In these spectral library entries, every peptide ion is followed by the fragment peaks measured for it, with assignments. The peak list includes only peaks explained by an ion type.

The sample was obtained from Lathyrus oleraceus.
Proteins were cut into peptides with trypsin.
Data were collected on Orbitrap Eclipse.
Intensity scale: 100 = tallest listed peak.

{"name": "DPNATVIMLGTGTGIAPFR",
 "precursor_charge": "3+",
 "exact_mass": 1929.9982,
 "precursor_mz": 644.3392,
 "mz_array": [120.080, 173.128, 175.118, 185.092, 201.123, 212.103, 213.087, 217.136, 245.131, 283.140, 327.130, 398.168, 400.724, 402.214, 419.241, 451.247, 473.252, 479.758, 481.205, 483.257, 490.278, 499.216, 536.302, 580.274, 596.341, 598.284, 603.364, 660.385, 693.358, 694.348, 711.368, 761.433, 800.442, 818.453, 824.402, 825.389, 842.410, 901.490, 919.500, 955.493, 958.513, 976.522, 1012.513, 1071.596, 1089.606, 1202.637, 1315.716],
 "intensity_array": [9, 8, 19, 16, 9, 11, 10, 18, 11, 14, 14, 25, 10, 18, 57, 9, 8, 10, 16, 10, 91, 15, 8, 39, 8, 30, 38, 100, 12, 9, 72, 42, 20, 67, 12, 9, 56, 11, 21, 12, 76, 58, 9, 34, 12, 20, 8],
 "label": ["imm(F)", "int TV-CO", "y1", "a2", "int TV", "int PN", "b2", "int IM-CO", "int IM", "int PNA", "b3", "b4", "y8-H2O++", "y3-NH3", "y3", "y9-H2O++", "y4-NH3", "y10-H2O++", "b5-H2O", "int PNATV", "y4", "b5", "y11-H2O++", "b6-H2O", "int PNATVI", "b6", "y5", "y6", "b7-H2O", "b7-NH3", "b7", "y7", "y8-H2O", "y8", "b8-H2O", "b8-NH3", "b8", "y9-H2O", "y9", "b9", "y10-H2O", "y10", "b10", "y11-H2O", "y11", "y12-H2O", "y13-H2O"]}
Match confidence: secure

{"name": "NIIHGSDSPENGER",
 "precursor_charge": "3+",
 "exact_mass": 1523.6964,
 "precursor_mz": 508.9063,
 "mz_array": [110.071, 175.119, 200.139, 341.146, 342.158, 351.165, 361.184, 397.148, 458.200, 475.227, 478.278, 586.259, 592.753, 604.271, 701.324, 720.339, 737.361, 788.363, 806.380, 824.392, 1047.437],
 "intensity_array": [21, 40, 68, 12, 14, 67, 32, 17, 13, 100, 14, 27, 15, 71, 64, 15, 26, 13, 39, 44, 25],
 "label": ["imm(H)", "y1", "a2", "int PEN", "y6-H2O++", "y6++", "y3", "int HGSD", "y4-NH3", "y4", "b4", "y5-H2O", "y11++", "y5", "y6", "b7-NH3", "b7", "y7", "b8-H2O", "b8", "y10"]}
Match confidence: secure

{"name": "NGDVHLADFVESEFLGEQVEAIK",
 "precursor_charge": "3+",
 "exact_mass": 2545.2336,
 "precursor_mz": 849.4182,
 "mz_array": [120.080, 129.101, 130.086, 147.112, 199.071, 217.082, 260.197, 331.228, 364.151, 460.277, 485.228, 523.227, 534.757, 559.347, 599.282, 633.794, 636.312, 687.397, 698.317, 707.345, 816.443, 822.377, 873.468, 969.444, 986.551, 1050.506, 1068.512, 1133.620, 1197.555, 1266.580, 1349.690, 1395.618, 1413.628],
 "intensity_array": [39, 8, 8, 12, 9, 11, 7, 14, 6, 15, 7, 8, 6, 9, 9, 10, 11, 11, 9, 12, 13, 20, 100, 47, 36, 6, 39, 23, 20, 7, 6, 8, 14],
 "label": ["imm(F)", "y1-H2O", "y1-NH3", "y1", "int ES-H2O", "int ES", "y2", "y3", "int SEF", "y4", "b9++", "b5", "b10++", "y5", "b11++", "b12-H2O++", "b6", "y6", "b13-H2O++", "b7", "y7", "b8", "y8", "b9", "y9", "b10-H2O", "b10", "y10", "b11", "b12-H2O", "y12", "b13-H2O", "b13"]}
Match confidence: secure